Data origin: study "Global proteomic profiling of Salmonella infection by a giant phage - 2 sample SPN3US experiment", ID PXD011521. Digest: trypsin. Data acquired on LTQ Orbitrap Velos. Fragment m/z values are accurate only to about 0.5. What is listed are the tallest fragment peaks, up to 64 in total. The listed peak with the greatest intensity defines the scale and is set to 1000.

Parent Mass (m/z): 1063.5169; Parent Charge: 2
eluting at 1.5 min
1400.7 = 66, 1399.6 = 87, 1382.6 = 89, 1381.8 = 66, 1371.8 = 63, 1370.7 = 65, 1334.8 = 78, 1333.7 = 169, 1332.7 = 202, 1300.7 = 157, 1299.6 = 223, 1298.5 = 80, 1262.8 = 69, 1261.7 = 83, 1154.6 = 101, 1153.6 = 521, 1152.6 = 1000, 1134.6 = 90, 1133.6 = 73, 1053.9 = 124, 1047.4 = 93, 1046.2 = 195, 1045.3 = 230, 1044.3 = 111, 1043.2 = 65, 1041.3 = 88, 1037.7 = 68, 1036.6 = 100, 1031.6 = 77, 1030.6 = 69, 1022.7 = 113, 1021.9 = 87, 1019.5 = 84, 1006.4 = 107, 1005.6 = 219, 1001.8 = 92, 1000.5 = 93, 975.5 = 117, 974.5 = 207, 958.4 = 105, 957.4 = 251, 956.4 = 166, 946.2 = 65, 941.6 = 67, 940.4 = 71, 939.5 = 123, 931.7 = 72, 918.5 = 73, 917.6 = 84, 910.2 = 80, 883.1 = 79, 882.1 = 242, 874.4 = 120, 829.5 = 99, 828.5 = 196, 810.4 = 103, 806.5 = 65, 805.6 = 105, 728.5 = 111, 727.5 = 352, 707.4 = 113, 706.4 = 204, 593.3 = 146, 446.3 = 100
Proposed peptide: TYFDNDAFPNLTPELGALK - 90%
Molecular formula: C98H144N22O31
Calculated mass: 2125.0368 Da
Precursor error: -8.2 ppm
Intensity explained: 47%
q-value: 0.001
Observed mass: 2125.019 Da
Fragment ions: {"727.5": "y7", "728.5": "y7 isotope", "810.4": "b7-NH3 or y8-H2O", "828.5": "y8", "829.5": "y8 isotope", "931.7": "y17 2+", "956.4": "b8-H2O", "957.4": "b8-NH3", "958.4": "b8-NH3 isotope", "974.5": "b8", "975.5": "b8 isotope", "1152.6": "y11", "1153.6": "y11 isotope", "1298.5": "b11", "1299.6": "y12", "1300.7": "y12 isotope", "1370.7": "y13", "1371.8": "y13 isotope", "1382.6": "b12-NH3", "1399.6": "b12", "1400.7": "b12 isotope"}